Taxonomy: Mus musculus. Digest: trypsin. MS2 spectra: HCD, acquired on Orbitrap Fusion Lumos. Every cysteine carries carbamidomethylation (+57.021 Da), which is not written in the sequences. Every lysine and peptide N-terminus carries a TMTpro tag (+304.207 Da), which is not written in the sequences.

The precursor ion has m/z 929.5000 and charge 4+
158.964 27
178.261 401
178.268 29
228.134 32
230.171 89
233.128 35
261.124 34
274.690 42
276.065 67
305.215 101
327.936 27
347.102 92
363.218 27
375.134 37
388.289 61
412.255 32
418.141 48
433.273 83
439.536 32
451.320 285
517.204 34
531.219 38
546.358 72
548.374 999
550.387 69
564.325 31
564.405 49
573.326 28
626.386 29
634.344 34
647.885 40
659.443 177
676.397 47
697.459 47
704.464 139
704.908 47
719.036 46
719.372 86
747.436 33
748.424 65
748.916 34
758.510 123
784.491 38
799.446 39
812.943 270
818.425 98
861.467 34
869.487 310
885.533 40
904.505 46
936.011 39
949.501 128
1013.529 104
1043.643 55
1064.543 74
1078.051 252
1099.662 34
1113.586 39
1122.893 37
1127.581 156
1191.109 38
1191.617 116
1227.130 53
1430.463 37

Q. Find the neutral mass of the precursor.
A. 3713.971 Da, the result of (m/z minus 1.00728) times 4.

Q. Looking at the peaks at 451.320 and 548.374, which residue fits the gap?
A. The gap comes to 97.054. The residue that fits is proline (P), residue mass 97.053.

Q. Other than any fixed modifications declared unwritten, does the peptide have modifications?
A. No, none.

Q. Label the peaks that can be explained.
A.
- 451.320: y1 +K
- 548.374: y2 +P
- 274.690: y2²⁺
- 704.464: y4 +GV
- 634.344: b3 +NSQ
- 747.436: b4 +L
- 647.885: b6²⁺ +DK
- 704.908: b7²⁺ +N
- 748.424: b8²⁺ +S
- 812.943: b9²⁺ +E
- 869.487: b10²⁺ +I
- 949.501: b11²⁺ +C
- 1013.529: b12²⁺ +Q
- 1078.051: b13²⁺ +E
- 1127.581: b14²⁺ +V
- 1191.617: b15²⁺ +Q
- 1227.130: b16²⁺ +A
- 228.134: internal VQ
- 276.065: internal CD
- 347.102: internal CDA
- 375.134: internal VCD
- 418.141: internal CQE
- 305.215: intact tag

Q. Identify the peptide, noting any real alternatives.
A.
#1 NSQLDKNSEICQEVQAVCDALGVPK | near certain

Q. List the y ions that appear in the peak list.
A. y1, y2 and y4.